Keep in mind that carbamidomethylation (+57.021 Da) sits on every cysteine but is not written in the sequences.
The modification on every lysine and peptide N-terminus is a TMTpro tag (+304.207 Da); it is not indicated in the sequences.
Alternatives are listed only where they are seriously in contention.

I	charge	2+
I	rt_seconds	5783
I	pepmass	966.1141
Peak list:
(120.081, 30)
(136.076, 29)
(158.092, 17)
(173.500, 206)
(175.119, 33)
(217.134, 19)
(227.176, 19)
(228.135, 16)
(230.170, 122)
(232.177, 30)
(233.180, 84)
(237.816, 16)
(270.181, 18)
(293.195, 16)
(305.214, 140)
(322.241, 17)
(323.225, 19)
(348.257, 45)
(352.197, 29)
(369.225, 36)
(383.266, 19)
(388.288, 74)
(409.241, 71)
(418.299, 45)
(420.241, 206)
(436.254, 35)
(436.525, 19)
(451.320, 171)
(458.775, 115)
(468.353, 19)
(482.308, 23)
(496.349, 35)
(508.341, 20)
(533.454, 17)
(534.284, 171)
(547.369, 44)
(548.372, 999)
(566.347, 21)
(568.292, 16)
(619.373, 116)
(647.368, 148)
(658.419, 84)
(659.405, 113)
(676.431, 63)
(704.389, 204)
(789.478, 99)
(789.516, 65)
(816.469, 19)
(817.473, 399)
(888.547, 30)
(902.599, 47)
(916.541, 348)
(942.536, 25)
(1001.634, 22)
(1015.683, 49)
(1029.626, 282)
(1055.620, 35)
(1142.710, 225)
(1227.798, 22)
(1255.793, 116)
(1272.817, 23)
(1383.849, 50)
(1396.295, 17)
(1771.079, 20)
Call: DNIGLVLLLQPK 99%
Calculated mass: 1930.2112 Da
Intensity explained: 75%
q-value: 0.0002
Protein match: Angel homolog 2 (Angel2, F1LT13)
Order not shown by the fragments: none
Fragment annotation: 227.176 [int(LL)], 228.135 [int(NI)], 270.181 [int(GLV)], 305.214 [tag ion], 383.266 [int(IGLV)], 420.241 [b1], 451.320 [y1], 508.341 [y6++], 534.284 [b2], 548.372 [y2], 619.373 [a3], 647.368 [b3], 658.419 [y3-H2O], 659.405 [y3-NH3], 676.431 [y3], 704.389 [b4], 789.478 [a5], 789.516 [y4], 817.473 [b5], 888.547 [a6], 902.599 [y5], 916.541 [b6], 1001.634 [a7], 1015.683 [y6], 1029.626 [b7], 1142.710 [b8], 1227.798 [a9], 1255.793 [b9], 1383.849 [b10]

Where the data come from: The sample was prepared from Rattus norvegicus. Recorded for this sample: material: whole brain. Proteolysis: trypsin. Spectra were recorded on Orbitrap Fusion using HCD fragmentation.